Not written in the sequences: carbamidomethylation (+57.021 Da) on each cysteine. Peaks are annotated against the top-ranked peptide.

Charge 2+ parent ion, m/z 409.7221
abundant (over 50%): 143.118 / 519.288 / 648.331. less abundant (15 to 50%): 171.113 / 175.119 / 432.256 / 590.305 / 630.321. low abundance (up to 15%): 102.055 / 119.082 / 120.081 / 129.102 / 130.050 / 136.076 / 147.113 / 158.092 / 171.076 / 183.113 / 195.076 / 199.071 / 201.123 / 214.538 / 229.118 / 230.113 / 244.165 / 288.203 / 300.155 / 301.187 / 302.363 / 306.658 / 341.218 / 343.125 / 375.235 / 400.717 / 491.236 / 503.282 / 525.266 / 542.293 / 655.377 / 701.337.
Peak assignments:
175.119  y1 +R
288.203  y2 +I
375.235  y3 +S
432.256  y4 +G
519.288  y5 +S
648.331  y6 +E
171.113  b2 +GL
300.155  b3 +E
158.092  y1-NH3
630.321  y6-H2O
143.118  a2
400.717  prec-H2O++
183.113  int. SI-H2O
201.123  int. SI
102.055  immonium E
Possible peptides:
1) GLESGSIR (prob. 99%)
Modified residues: none; Chemical formula: C33H59N11O13; Mass error: +0.3 ppm; Intensity explained: 72%; Residues whose order the peaks leave open: G1-L2

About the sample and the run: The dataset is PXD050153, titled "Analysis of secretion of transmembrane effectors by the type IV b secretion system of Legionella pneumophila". Origin (species): Legionella pneumophila. Enzymatic digestion was performed using trypsin. Instrument: Q Exactive, HCD.